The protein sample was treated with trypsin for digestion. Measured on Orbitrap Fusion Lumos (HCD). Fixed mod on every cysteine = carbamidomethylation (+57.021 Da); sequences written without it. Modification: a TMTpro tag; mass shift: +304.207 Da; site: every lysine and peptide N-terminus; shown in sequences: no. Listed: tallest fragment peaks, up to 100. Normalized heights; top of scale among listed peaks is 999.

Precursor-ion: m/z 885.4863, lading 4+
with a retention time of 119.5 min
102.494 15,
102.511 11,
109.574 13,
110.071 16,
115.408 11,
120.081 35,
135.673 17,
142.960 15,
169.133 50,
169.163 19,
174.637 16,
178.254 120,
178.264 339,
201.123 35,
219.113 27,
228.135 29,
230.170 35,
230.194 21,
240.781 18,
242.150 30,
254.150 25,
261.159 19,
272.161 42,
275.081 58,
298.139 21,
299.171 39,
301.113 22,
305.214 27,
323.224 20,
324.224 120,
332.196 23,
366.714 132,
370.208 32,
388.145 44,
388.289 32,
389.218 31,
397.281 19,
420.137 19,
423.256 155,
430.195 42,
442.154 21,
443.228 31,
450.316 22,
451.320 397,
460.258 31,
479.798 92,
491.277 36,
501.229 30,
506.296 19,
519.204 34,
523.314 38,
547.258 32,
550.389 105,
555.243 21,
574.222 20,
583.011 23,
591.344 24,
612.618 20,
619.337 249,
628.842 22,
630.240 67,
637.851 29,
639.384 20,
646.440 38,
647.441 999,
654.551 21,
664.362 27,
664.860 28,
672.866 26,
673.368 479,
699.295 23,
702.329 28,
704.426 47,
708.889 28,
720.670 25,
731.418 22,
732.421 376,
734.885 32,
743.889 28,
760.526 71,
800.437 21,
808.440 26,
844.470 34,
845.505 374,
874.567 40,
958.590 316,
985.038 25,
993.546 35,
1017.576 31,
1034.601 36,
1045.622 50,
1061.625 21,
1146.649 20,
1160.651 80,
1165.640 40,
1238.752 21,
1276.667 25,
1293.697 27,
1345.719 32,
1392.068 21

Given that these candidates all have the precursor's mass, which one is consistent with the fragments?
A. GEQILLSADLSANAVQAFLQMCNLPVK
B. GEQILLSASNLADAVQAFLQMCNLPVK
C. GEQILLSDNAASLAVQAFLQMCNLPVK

Answer: C, GEQILLSDNAASLAVQAFLQMCNLPVK. Matched ions (b and y): 15 for A, 15 for B and 17 for C.

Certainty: secure, 99%
Peak assignments: y1 at 451.320 | y2 at 550.389 | y3 at 647.441 | y3²⁺ at 324.224 | y4 at 760.526 | y5 at 874.567 | y6 at 1034.601 | y7 at 1165.640 | y8 at 1293.697 | b2 at 491.277 | b3 at 619.337 | b4 at 732.421 | b5 at 845.505 | b6 at 958.590 | b7 at 1045.622 | b8 at 1160.651 | b10 at 1345.719 | y6-NH3 at 1017.576 | y8-NH3 at 1276.667 | a3 at 591.344 | a4 at 704.426 | internal LS at 201.123 | internal AF at 219.113 | internal VQ at 228.135 | internal QI at 242.150 | internal ASL-H2O at 254.150 | internal FL at 261.159 | internal ASL at 272.161 | internal CN at 275.081 | internal AVQ at 299.171 | internal DNA at 301.113 | internal AFL at 332.196 | internal AVQA at 370.208 | internal SDNA at 388.145 | internal FLQ at 389.218 | internal QMC at 420.137 | internal LSDN at 430.195 | internal QAFL at 460.258 | internal MCNL at 519.204 | F immonium at 120.081 | tag ion at 305.214